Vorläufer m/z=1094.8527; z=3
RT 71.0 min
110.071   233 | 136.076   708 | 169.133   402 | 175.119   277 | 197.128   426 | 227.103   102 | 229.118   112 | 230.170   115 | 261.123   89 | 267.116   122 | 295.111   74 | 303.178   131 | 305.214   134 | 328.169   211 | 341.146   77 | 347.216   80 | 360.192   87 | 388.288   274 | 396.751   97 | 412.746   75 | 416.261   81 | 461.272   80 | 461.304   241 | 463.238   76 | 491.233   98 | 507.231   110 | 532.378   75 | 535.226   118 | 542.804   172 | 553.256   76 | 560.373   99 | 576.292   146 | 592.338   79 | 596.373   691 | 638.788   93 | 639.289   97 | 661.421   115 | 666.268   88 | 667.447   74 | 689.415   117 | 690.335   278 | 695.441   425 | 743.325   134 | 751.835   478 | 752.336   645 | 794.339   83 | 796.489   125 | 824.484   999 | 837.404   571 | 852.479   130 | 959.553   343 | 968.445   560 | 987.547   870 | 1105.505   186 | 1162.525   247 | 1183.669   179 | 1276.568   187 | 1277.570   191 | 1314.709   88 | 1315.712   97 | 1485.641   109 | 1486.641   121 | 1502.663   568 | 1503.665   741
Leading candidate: YK[TMTpro]VEYPVMYSTDPENGHMFNC[Carbamidomethyl]IQR
Confidence: 99%
Explained intensity: 90%
Organism: Mus musculus
Residues whose order the peaks leave open: Y1-K2, Y9-D12, P13-E14
Explained peaks: 110.071 [Imm-H], 136.076 [Imm-Y], 169.133 [int(PV-CO)], 175.119 [y1], 197.128 [int(PV)], 227.103 [int(PE)], 229.118 [int(VE)], 261.123 [int(YP)], 267.116 [int(MY-CO)], 295.111 [int(MY)], 303.178 [y2], 305.214 [whole tag], 328.169 [int(PVM)], 341.146 [int(PEN)], 360.192 [int(YPV)], 412.746 [b4²⁺], 416.261 [y3], 491.233 [int(YPVM)], 532.378 [int(K[TMTpro]V)], 535.226 [int(PENGH)], 542.804 [b6²⁺], 553.256 [y8²⁺], 576.292 [y4], 592.338 [b7²⁺], 596.373 [b2], 638.788 [y10²⁺], 639.289 [y10²⁺ M+1], 661.421 [int(K[TMTpro]VE)], 666.268 [int(PENGHM)], 667.447 [a3], 690.335 [y5], 695.441 [b3], 743.325 [y12-NH3²⁺], 751.835 [y12²⁺], 752.336 [y12²⁺ M+1], 796.489 [a4], 824.484 [b4], 837.404 [y6], 959.553 [a5], 968.445 [y7], 987.547 [b5], 1105.505 [y8], 1162.525 [y9], 1183.669 [b7], 1276.568 [y10], 1277.570 [y10 M+1], 1314.709 [b8], 1315.712 [b8 M+1], 1485.641 [y12-NH3], 1486.641 [y12-NH3 M+1], 1502.663 [y12], 1503.665 [y12 M+1]

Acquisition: Species listed for the study: Acyrthosiphon pisum and Mus musculus. Experimental condition: material: tissue membrane protein fraction (pooled TMT mix of six tissues); tmt channels: kidney, heart, brain, liver, brown adipose tissue, white adipose tissue (2 replicates each), tissue mixture; extract: SDC-ACE enriched de-palmitoylated peptides; method: TMTpro labelling, high pH RP fractionation, Orbitrap Exploris 480, HCD; fraction: high pH fraction 04. Digestion: trypsin. The fragments were produced by HCD.